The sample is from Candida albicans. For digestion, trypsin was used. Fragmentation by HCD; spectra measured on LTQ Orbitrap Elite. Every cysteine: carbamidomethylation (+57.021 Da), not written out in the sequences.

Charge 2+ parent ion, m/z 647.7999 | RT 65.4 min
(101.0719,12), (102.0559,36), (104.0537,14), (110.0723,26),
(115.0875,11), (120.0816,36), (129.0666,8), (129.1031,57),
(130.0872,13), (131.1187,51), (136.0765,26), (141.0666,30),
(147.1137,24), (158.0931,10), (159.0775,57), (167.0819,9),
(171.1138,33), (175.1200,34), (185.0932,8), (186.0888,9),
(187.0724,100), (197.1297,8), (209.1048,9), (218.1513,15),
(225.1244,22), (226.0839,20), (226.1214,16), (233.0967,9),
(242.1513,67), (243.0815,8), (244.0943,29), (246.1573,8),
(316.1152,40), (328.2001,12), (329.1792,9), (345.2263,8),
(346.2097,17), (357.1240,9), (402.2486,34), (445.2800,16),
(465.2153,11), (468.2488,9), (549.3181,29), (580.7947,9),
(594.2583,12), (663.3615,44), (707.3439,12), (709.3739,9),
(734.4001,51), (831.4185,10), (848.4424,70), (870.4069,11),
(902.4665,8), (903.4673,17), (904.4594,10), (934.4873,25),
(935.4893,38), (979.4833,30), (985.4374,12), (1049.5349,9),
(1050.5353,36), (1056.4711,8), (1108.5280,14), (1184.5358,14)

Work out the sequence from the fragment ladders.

A neutral mass of 1293.585 Da follows from the precursor at m/z 647.7999 with charge 2+.

In the y series, reading runs from the C-terminus and begins at water plus a proton (19.018):
y1 175.1200: +156.1022 = R
y3 345.2263: +170.1063 = tentatively A + V, or G + L/I, order unknown
y4 402.2486: +57.0223 = G
y5 549.3181: +147.0695 = F
y6 663.3615: +114.0434 = N
y7 734.4001: +71.0386 = A
y8 848.4424: +114.0423 = N
y9 979.4833: +131.0409 = M
y10 1108.5280: +129.0447 = E
Last y ion to MH+: 186.06 = tentatively W, or A + D, or E + G, order unknown

Reading the b ions from the N-terminus, with a proton (1.007) as the start:
b 187.0724: +186.0651 = tentatively W, or A + D, or E + G, order unknown
b 316.1152: +129.0428 = E

Partial sequence: [gap 186.0651]EMNANFG[gap 170.1063]R.

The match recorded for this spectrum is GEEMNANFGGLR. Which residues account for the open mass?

186.0651: GE, 186.064 by calculation
170.1063: GL, 170.106 by calculation
Whole peptide: calculated 1293.577 Da, measured 1293.585.

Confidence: 0.99
Peak annotations: y1 (175.1200), y3 (345.2263), y4 (402.2486), y5 (549.3181), y6 (663.3615), y7 (734.4001), y8 (848.4424), y9 (979.4833), y10 (1108.5280), b2 (187.0724), b3 (316.1152), y1-NH3 (158.0931), y3-NH3 (328.2001), y8-NH3 (831.4185), a2 (159.0775), int(GL) (171.1138), int(NA) (186.0888), imm. E (102.0559), imm. M (104.0537), imm. F (120.0816)